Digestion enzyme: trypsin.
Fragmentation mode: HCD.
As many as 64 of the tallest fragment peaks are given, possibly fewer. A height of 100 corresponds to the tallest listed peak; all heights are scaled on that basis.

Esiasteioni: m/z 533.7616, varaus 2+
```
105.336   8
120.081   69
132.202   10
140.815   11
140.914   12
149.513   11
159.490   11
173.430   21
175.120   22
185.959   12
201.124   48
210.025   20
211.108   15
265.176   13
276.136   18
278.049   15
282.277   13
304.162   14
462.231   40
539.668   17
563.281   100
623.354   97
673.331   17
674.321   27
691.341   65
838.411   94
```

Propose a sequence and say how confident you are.
EVFQTASER
Probability: 99%

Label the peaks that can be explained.
y(1) +R at 175.120, y(2) +E at 304.162, y(4) +AS at 462.231, y(5) +T at 563.281, y(6) +Q at 691.341, y(7) +F at 838.411, y(6)-H2O at 673.331, y(6)-NH3 at 674.321, b(2)-H2O at 211.108, a(2) at 201.124, int(FQ) at 276.136, Imm-F at 120.081

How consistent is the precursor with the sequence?
Referenced to the computed m/z of 533.7618, the error is -0.4 ppm.